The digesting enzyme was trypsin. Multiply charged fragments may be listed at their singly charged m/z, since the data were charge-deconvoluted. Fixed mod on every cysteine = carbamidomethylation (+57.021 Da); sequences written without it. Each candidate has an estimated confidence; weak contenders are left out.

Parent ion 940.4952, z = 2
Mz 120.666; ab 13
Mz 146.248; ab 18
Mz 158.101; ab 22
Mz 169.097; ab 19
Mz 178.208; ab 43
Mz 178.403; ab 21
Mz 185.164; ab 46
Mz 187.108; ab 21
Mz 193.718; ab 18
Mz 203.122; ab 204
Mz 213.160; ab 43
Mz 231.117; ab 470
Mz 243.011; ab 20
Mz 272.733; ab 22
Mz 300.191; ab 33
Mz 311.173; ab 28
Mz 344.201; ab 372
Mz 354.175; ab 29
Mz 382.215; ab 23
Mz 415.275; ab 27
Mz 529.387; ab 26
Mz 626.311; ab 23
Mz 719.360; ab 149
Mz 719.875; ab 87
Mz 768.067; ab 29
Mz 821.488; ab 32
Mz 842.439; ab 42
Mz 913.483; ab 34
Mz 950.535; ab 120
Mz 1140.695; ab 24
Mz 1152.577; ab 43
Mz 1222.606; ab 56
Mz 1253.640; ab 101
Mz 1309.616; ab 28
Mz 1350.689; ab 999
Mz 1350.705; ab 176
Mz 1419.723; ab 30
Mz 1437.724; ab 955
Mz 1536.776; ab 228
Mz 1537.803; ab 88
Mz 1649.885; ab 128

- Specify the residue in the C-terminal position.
  Residue: lysine (K).

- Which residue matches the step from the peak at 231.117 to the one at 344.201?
  Spacing 113.084 -> leucine or isoleucine (L/I), residue mass 113.084.

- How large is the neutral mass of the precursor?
  From (m/z − 1.00728) × 2 we get 1878.976 Da.

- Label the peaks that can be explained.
  - y4, 529.387
- y6, 821.488
- y7, 950.535
- y9, 1152.577
- y10, 1253.640
- y11, 1350.689
- y12, 1437.724
- y12(2+), 719.360
- y13, 1536.776
- y14, 1649.885
- b2, 231.117
- b3, 344.201
- y12-H2O, 1419.723
- a2, 203.122
- VS-H2O internal, 169.097
- VL-CO internal, 185.164
- VS internal, 187.108
- VL internal, 213.160
- LVS internal, 300.191

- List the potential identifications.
  MVLVSPTSDEYELLRK
ID confidence: firm